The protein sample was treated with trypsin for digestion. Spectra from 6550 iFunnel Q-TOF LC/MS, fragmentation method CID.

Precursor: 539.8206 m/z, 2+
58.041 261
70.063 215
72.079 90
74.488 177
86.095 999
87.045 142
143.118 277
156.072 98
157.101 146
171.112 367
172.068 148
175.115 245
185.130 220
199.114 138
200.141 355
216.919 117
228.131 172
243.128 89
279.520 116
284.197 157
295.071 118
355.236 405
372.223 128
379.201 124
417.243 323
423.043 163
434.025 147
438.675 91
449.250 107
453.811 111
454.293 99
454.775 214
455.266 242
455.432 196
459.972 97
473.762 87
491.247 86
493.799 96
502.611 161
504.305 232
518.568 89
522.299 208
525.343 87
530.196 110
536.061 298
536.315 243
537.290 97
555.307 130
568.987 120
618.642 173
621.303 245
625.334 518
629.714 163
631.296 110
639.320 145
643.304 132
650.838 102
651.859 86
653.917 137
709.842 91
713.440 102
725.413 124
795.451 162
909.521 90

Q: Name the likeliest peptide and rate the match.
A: AVLAVAHLER, probability 99%

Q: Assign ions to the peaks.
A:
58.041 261 none
70.063 215 none
72.079 90 V immonium
74.488 177 none
86.095 999 L/I immonium
87.045 142 none
143.118 277 a2
156.072 98 none
157.101 146 none
171.112 367 b2
172.068 148 none
175.115 245 none
185.130 220 none
199.114 138 none
200.141 355 none
216.919 117 none
228.131 172 none
243.128 89 none
279.520 116 none
284.197 157 b3
295.071 118 none
355.236 405 b4
372.223 128 none
379.201 124 none
417.243 323 y3
423.043 163 none
434.025 147 none
438.675 91 none
449.250 107 none
453.811 111 none
454.293 99 none
454.775 214 y8²⁺
455.266 242 none
455.432 196 none
459.972 97 none
473.762 87 none
491.247 86 none
493.799 96 none
502.611 161 none
504.305 232 y9²⁺
518.568 89 none
522.299 208 none
525.343 87 b6
530.196 110 none
536.061 298 none
536.315 243 none
537.290 97 none
555.307 130 none
568.987 120 none
618.642 173 none
621.303 245 none
625.334 518 y5
629.714 163 none
631.296 110 none
639.320 145 none
643.304 132 none
650.838 102 none
651.859 86 none
653.917 137 none
709.842 91 none
713.440 102 none
725.413 124 none
795.451 162 y7
909.521 90 none